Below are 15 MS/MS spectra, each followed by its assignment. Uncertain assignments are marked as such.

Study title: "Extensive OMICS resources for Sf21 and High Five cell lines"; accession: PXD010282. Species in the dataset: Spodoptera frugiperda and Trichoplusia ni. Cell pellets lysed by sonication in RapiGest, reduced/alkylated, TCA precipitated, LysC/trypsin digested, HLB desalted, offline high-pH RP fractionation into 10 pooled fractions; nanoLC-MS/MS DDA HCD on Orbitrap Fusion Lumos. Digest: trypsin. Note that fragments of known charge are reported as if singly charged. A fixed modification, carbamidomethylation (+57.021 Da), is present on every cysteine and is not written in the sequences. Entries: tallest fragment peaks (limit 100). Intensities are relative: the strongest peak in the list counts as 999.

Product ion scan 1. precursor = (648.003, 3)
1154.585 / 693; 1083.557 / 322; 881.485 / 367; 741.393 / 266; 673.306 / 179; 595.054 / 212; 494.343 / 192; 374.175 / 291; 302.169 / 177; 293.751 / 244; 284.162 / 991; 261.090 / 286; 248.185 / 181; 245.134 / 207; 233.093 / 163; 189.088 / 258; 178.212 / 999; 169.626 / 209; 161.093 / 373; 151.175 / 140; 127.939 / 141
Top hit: TSILMELANDLTELNHK
Posterior probability: 90%
Competing matches: nothing close
Peak annotations:
mz,ion
741.393,y6+
1083.557,y9+
1154.585,y10+
189.088,b2+
302.169,b3+
284.162,b3-H2O+
161.093,a2+
245.134,int(LM)
261.090,int(ME)
374.175,int(LME)

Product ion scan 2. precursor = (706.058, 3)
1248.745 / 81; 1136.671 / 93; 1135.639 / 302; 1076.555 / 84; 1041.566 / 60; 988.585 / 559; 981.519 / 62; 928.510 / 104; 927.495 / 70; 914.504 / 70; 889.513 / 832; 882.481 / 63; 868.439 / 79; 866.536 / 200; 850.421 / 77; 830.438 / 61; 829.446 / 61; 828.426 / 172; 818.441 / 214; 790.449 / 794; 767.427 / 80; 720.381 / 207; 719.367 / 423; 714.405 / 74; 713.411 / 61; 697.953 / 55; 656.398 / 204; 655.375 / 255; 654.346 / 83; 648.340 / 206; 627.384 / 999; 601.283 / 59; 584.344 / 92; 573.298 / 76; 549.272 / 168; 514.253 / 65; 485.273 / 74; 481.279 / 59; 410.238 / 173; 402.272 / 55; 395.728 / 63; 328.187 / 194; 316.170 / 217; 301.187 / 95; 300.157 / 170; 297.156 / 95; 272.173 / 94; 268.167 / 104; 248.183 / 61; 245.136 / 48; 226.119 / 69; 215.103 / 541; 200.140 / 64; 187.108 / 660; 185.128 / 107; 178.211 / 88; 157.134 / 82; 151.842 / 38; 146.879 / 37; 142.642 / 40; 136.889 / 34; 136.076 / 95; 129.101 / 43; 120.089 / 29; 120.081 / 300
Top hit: DVIADSPGLLFVVYPQAIAK
Posterior probability: 99%
Competing matches: nothing close
Peak annotations:
mz,ion
402.272,y4+
627.384,y6+
790.449,y7+
395.728,y7++
889.513,y8+
988.585,y9+
1248.745,y11+
215.103,b2+
328.187,b3+
514.253,b5+
601.283,b6+
868.439,b9+
981.519,b10+
129.101,y1-H2O+
200.140,y2-H2O+
850.421,b9-H2O+
187.108,a2+
157.134,int(IA-CO)
185.128,int(IA)
226.119,int(PQ)
268.167,int(PGL)
297.156,int(PQA)
300.157,int(IAD)
410.238,int(PQAI)
481.279,int(PQAIA)
120.081,imm. F
136.076,imm. Y

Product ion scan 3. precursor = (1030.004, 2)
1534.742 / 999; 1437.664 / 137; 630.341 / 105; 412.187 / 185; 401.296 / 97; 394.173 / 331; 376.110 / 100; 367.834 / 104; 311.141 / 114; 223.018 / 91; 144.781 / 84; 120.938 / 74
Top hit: YFTLPPETPESEVHVDAK
Posterior probability: 60%
Competing matches: nothing close
Peak annotations:
mz,ion
1437.664,y13+
1534.742,y14+
311.141,b2+
412.187,b3+
394.173,b3-H2O+

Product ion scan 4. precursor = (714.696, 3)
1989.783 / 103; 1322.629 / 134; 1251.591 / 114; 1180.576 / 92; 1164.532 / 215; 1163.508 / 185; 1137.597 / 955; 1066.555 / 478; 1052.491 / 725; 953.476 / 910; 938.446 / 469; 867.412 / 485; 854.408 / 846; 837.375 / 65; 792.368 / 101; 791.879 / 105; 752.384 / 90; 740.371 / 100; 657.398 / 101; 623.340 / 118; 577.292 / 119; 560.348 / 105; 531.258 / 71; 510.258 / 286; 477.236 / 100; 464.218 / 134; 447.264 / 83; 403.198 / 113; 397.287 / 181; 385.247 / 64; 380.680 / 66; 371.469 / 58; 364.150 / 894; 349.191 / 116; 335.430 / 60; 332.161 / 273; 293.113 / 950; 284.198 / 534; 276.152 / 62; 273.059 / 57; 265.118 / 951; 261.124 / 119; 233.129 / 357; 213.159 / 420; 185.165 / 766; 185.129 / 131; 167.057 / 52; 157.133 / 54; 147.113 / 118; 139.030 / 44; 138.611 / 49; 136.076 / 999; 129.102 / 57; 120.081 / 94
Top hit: VIALYPYAAQNADELSFEK
Posterior probability: 99%
Competing matches: nothing close
Peak annotations:
mz,ion
147.113,y1+
276.152,y2+
510.258,y4+
623.340,y5+
752.384,y6+
867.412,y7+
938.446,y8+
1052.491,y9+
1251.591,y11+
1322.629,y12+
791.879,y14++
213.159,b2+
284.198,b3+
397.287,b4+
560.348,b5+
657.398,b6+
129.102,y1-H2O+
1163.508,y10-NH3+
185.165,a2+
157.133,int(IA-CO)
185.129,int(IA)
233.129,int(YP-CO)
261.124,int(YP)
332.161,int(PYA)
364.150,int(SFE)
403.198,int(PYAA)
477.236,int(ELSF)
531.258,int(PYAAQ)
120.081,imm. F
136.076,imm. Y

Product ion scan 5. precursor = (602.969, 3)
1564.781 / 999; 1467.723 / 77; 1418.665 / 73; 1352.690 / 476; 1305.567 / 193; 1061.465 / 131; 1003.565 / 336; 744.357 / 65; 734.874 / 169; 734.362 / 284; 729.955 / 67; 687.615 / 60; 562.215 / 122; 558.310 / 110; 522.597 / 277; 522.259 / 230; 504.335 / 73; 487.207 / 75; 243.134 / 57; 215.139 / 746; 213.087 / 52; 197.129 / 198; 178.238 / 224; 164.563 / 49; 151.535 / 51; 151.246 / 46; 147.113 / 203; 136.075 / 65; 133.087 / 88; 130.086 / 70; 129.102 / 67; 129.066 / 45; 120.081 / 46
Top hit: EIPDSFDLRDDMLLK
Posterior probability: 90%
Competing matches: nothing close
Peak annotations:
mz,ion
147.113,y1+
1003.565,y8+
1352.690,y11+
1467.723,y12+
1564.781,y13+
522.259,y13+++
243.134,b2+
129.102,y1-H2O+
130.086,y1-NH3+
215.139,a2+
213.087,int(PD)
562.215,int(PDSFD)
120.081,imm. F
522.597,y13+++ M+1

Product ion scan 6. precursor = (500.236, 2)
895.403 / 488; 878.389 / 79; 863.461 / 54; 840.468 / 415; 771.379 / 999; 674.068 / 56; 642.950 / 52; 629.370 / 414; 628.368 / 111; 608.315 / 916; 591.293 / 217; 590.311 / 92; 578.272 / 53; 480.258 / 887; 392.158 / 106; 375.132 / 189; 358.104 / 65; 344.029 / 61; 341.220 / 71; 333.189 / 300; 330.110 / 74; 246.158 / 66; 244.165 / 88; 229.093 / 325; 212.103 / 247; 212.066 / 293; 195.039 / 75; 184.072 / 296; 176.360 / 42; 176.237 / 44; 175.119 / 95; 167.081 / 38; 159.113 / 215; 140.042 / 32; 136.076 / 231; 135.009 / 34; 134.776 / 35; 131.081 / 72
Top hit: NNYQFSAR
Posterior probability: 99%
Competing matches: nothing close
Peak annotations:
mz,ion
175.119,y1+
246.158,y2+
333.189,y3+
480.258,y4+
608.315,y5+
771.379,y6+
229.093,b2+
392.158,b3+
590.311,y5-H2O+
591.293,y5-NH3+
212.066,b2-NH3+
375.132,b3-NH3+
136.076,imm. Y

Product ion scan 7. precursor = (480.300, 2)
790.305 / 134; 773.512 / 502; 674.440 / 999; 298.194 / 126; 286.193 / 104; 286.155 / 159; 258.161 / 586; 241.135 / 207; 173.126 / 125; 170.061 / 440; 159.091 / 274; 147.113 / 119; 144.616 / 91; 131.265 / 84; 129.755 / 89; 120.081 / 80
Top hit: WVLLTSLK
Posterior probability: 90%
Competing matches: nothing close
Peak annotations:
mz,ion
147.113,y1+
674.440,y6+
773.512,y7+
286.155,b2+
258.161,a2+
159.091,imm. W

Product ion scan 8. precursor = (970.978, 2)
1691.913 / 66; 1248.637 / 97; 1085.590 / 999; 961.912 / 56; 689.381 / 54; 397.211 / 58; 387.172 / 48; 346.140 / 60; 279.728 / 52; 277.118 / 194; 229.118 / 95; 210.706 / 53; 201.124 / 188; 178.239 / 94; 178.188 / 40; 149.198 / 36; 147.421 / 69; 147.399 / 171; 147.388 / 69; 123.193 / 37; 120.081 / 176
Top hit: DIFESTYPDLAAEQTLK
Posterior probability: 90%
Competing matches: nothing close
Peak annotations:
mz,ion
689.381,y6+
1085.590,y10+
1248.637,y11+
229.118,b2+
201.124,a2+
277.118,int(FE)
397.211,int(PDLA)
120.081,imm. F

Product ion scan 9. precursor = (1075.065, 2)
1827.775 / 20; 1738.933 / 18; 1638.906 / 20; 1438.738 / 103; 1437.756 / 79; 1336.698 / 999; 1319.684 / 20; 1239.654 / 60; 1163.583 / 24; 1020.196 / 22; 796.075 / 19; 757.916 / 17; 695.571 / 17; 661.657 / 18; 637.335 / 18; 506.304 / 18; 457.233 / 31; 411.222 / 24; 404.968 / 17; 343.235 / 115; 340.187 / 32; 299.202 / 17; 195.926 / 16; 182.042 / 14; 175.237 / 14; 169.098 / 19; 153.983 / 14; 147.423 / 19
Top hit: APIETSLTPPNNNLAVNLDR
Posterior probability: 90%
Competing matches: nothing close
Peak annotations:
mz,ion
1239.654,y11+
1336.698,y12+
1437.756,y13+
1738.933,y16+
169.098,b2+
411.222,b4+
1319.684,y12-NH3+
340.187,int(PIE)

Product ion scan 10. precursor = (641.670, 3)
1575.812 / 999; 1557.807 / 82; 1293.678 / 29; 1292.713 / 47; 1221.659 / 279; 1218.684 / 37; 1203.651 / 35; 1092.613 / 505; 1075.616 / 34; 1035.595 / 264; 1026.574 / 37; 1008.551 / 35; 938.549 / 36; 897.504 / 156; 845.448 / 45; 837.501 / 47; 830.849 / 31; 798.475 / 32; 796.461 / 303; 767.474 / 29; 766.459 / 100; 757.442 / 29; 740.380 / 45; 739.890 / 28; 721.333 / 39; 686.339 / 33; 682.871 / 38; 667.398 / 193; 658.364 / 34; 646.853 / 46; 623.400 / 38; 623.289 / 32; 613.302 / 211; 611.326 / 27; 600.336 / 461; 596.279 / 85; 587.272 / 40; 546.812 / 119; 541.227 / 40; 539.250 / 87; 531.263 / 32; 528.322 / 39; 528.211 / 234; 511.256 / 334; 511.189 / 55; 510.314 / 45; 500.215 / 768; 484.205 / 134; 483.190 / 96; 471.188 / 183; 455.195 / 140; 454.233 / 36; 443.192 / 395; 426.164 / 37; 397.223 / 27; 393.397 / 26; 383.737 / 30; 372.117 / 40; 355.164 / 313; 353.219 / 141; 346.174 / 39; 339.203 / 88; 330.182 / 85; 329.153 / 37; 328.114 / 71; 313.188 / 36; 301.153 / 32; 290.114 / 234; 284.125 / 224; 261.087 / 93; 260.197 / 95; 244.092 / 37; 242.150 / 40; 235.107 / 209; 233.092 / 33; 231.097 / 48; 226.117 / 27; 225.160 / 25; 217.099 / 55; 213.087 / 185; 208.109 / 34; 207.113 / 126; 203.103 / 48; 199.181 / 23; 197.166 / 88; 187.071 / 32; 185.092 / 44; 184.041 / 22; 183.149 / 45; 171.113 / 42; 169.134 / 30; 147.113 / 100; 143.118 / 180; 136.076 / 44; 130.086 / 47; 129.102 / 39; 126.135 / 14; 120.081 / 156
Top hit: FSIPDAAEGPTAVGHNVLK
Posterior probability: 99%
Competing matches: nothing close
Peak annotations:
mz,ion
147.113,y1+
260.197,y2+
667.398,y6+
766.459,y7+
383.737,y7++
837.501,y8+
938.549,y9+
1035.595,y10+
1092.613,y11+
546.812,y11++
1221.659,y12+
611.326,y12++
1292.713,y13+
646.853,y13++
739.890,y15++
1575.812,y16+
235.107,b2+
129.102,y1-H2O+
130.086,y1-NH3+
1203.651,y12-H2O+
1557.807,y16-H2O+
217.099,b2-H2O+
330.182,b3-H2O+
613.302,b6-H2O+
207.113,a2+
284.125,int(PDA)
355.164,int(PDAA)
484.205,int(PDAAE)
541.227,int(PDAAEG)
120.081,imm. F

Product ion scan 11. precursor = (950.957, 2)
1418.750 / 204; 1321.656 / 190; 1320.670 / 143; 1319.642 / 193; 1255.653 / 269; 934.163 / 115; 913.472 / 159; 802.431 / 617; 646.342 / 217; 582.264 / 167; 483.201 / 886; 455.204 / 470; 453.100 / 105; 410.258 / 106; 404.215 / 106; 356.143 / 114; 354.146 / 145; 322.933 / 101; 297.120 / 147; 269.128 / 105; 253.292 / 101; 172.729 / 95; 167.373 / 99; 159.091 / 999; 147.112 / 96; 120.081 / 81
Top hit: [Gln->pyro-Glu]-QNAWVEM[Oxidation]LQGVLEEQK
Posterior probability: 90%
Competing matches: nothing close
Peak annotations:
mz,ion
147.112,y1+
404.215,y3+
646.342,y5+
802.431,y7+
1319.642,y11+
297.120,b3+
483.201,b4+
582.264,b5+
913.472,y8-NH3+
1255.653,y11-CH4SO+
269.128,a3+
455.204,a4+
159.091,imm. W

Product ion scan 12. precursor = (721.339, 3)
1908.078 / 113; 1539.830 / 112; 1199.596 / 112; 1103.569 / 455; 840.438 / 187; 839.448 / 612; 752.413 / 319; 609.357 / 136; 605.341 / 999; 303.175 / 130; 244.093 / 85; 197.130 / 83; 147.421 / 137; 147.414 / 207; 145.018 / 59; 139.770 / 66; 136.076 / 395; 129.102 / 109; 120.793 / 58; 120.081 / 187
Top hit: GDESSVNEIQTYSFPFVSR
Posterior probability: 60%
Competing matches: nothing close
Peak annotations:
mz,ion
605.341,y5+
303.175,y5++
752.413,y6+
839.448,y7+
1103.569,y9+
244.093,int(NE)
120.081,imm. F
136.076,imm. Y

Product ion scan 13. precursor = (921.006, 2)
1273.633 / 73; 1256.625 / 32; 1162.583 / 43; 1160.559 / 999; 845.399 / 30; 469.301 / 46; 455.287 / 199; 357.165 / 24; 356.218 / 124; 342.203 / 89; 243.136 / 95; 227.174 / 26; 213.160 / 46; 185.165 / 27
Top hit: VIELLLPFASPEDLER
Posterior probability: 90%
Competing matches: nothing close
Peak annotations:
mz,ion
845.399,y7+
1160.559,y10+
1273.633,y11+
213.160,b2+
342.203,b3+
455.287,b4+
1256.625,y11-NH3+
185.165,a2+
227.174,int(LL)
243.136,int(IE)
356.218,int(IEL)
469.301,int(IELL)

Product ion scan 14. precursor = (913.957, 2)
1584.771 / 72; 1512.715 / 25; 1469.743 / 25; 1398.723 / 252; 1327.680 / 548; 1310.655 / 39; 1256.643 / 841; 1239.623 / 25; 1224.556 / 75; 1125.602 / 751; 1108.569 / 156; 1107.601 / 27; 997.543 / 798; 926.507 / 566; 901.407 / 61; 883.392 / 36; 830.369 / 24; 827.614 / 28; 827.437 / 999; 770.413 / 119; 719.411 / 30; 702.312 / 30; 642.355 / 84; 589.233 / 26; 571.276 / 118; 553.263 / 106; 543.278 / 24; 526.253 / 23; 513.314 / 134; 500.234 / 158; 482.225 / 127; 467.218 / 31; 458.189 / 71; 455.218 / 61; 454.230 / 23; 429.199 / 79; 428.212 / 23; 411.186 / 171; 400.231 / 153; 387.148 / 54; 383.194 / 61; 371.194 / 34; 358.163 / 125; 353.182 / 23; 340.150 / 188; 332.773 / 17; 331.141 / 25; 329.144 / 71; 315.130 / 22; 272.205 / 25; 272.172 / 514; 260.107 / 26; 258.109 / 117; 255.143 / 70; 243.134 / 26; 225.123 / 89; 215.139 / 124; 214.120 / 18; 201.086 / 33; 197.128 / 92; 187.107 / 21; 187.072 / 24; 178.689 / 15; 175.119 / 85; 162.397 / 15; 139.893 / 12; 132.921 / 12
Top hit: ELDAAAMQAVGQELQPR
Posterior probability: 99%
Competing matches: nothing close
Peak annotations:
mz,ion
175.119,y1+
272.172,y2+
400.231,y3+
513.314,y4+
642.355,y5+
770.413,y6+
827.437,y7+
926.507,y8+
997.543,y9+
1125.602,y10+
1256.643,y11+
1327.680,y12+
1398.723,y13+
1469.743,y14+
1584.771,y15+
243.134,b2+
358.163,b3+
429.199,b4+
500.234,b5+
571.276,b6+
702.312,b7+
830.369,b8+
901.407,b9+
255.143,y2-NH3+
1107.601,y10-H2O+
1108.569,y10-NH3+
1239.623,y11-NH3+
1310.655,y12-NH3+
225.123,b2-H2O+
340.150,b3-H2O+
411.186,b4-H2O+
482.225,b5-H2O+
553.263,b6-H2O+
883.392,b9-H2O+
215.139,a2+
543.278,a6+
187.072,int(DA)
214.120,int(AAA)
258.109,int(QE)
260.107,int(MQ)
315.130,int(GQE)
329.144,int(DAAA)
331.141,int(AMQ)
353.182,int(QEL-H2O)
371.194,int(QEL)
428.212,int(GQEL)

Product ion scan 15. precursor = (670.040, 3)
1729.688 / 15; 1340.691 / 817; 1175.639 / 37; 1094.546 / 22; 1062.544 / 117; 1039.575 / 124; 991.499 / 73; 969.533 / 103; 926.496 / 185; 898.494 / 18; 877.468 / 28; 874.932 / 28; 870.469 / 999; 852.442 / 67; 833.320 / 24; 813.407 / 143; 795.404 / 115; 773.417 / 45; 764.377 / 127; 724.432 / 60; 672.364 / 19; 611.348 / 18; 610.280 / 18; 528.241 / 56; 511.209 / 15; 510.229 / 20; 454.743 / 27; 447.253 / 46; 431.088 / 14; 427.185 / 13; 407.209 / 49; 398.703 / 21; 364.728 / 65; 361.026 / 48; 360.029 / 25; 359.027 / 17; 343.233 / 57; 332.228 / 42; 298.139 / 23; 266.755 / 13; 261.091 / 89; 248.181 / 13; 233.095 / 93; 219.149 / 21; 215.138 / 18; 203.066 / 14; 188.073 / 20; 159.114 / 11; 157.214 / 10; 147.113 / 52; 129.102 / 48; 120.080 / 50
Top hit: DSIKPGQSLLVPTNNTPVK
Posterior probability: 99%
Competing matches: nothing close
Peak annotations:
mz,ion
147.113,y1+
343.233,y3+
672.364,y6+
773.417,y7+
870.469,y8+
969.533,y9+
203.066,b2+
813.407,b8+
407.209,b8++
926.496,b9+
1039.575,b10+
129.102,y1-H2O+
298.139,b3-H2O+
795.404,b8-H2O+
454.743,b9-H2O++
898.494,a9+
528.241,int(PTNNT)